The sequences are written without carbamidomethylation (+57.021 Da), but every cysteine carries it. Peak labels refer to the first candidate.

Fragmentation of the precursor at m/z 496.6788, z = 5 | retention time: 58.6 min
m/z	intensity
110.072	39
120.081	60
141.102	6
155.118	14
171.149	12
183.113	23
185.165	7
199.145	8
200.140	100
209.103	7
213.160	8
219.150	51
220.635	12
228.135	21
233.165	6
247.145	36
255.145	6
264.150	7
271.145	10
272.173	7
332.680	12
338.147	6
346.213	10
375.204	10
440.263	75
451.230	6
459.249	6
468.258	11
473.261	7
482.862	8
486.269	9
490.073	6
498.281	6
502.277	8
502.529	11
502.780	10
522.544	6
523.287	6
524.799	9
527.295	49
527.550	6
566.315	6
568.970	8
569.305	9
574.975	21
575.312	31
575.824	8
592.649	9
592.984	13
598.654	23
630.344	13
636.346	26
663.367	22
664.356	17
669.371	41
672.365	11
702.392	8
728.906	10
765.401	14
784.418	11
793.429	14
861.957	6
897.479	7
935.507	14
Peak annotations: 272.173 (y2 +PR), 440.263 (y4 +PA), 220.635 (y4 2+), 527.295 (y5 +S), 264.150 (y5 2+), 664.356 (y6 +H), 332.680 (y6 2+), 765.401 (y7 +T), 935.507 (y9 +GL), 468.258 (y9 2+), 524.799 (y10 2+ +L), 672.365 (y13 2+ +GHT), 728.906 (y14 2+ +I), 486.269 (y14 3+), 793.429 (y15 2+ +E), 861.957 (y16 2+ +H), 574.975 (y16 3+), 897.479 (y17 2+ +A), 598.654 (y17 3+), 636.346 (y18 3+ +L), 669.371 (y19 3+ +V), 702.392 (y20 3+ +V), 228.135 (b2 +NL), 375.204 (b3 +F), 255.145 (y2-NH3), 459.249 (y9-H2O 2+), 566.315 (y11-H2O 2+), 784.418 (y15-H2O 2+), 200.140 (a2), 171.149 (internal VV-CO), 185.165 (internal VL-CO), 199.145 (internal VV), 209.103 (internal AH), 213.160 (internal VL), 219.150 (internal FV-CO), 247.145 (internal FV), 338.147 (internal AHE), 346.213 (internal FVV), 451.230 (internal LAHE), 110.072 (immonium H), 120.081 (immonium F), 575.312 (y16 3+ isotope)
Candidates, best first:
  NLFVVLAHEIGHTLGLTHSPAPR 0.99
Elemental formula: C113H179N33O30
Theoretical neutral mass: 2478.3496 Da
Error: +3.2 ppm
Intensity explained: 80%
Taxon: Homo sapiens
Order not shown by the fragments: N1-L2, G11-T13, G15-L16, P20-A21, P22-R23

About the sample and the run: The analysed material came from Homo sapiens. Digest: trypsin. Fragmented by HCD.